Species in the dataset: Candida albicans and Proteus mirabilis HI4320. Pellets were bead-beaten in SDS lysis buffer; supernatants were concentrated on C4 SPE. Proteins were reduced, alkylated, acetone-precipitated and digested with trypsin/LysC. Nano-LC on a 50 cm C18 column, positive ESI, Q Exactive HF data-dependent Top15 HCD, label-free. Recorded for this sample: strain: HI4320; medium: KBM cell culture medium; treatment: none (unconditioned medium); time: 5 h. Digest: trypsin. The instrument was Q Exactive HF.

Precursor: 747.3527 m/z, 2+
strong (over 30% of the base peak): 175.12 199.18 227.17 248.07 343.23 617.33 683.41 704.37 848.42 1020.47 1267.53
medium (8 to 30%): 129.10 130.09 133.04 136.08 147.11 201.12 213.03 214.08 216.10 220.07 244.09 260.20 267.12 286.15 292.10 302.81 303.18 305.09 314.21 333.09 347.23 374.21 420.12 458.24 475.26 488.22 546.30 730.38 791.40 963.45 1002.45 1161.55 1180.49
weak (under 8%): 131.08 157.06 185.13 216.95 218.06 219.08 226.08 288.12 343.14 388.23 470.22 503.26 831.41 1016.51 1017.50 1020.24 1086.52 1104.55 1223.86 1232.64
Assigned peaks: {"175.12": "y1", "303.18": "y2", "374.21": "y3", "475.26": "y4", "546.30": "y5", "617.33": "y6", "704.37": "y7", "791.40": "y8", "848.42": "y9", "963.45": "y10", "1020.47": "y11", "1180.49": "y12", "1267.53": "y13", "227.17": "b2", "314.21": "b3", "286.15": "y2-NH3", "458.24": "y4-NH3", "1002.45": "y11-H2O", "199.18": "a2", "201.12": "int(LS)", "218.06": "int(C(cam)G)", "220.07": "int(SC(cam)-CO)", "248.07": "int(SC(cam))", "305.09": "int(SC(cam)G)", "333.09": "int(C(cam)GN(deam))", "420.12": "int(SC(cam)GN(deam))", "133.04": "immonium C(cam)"}
Candidates, best first:
1. ILSC(cam)GN(deam)GSSAATAQR [almost certain, 99%]
Modified residues: carbamidomethylation on C4 and deamidation on N6 | Formula: C58H100N20O24S | Precursor error: -2.1 ppm | Backbone bonds with an ion: 13 of 14 | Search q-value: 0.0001 | Source protein: DnaA initiator-associating protein (diaA, B4EXP0) | Location: 44-58 | Organism: Proteus mirabilis | Precursor neutral mass: 1492.691 Da | Order not shown by the fragments: none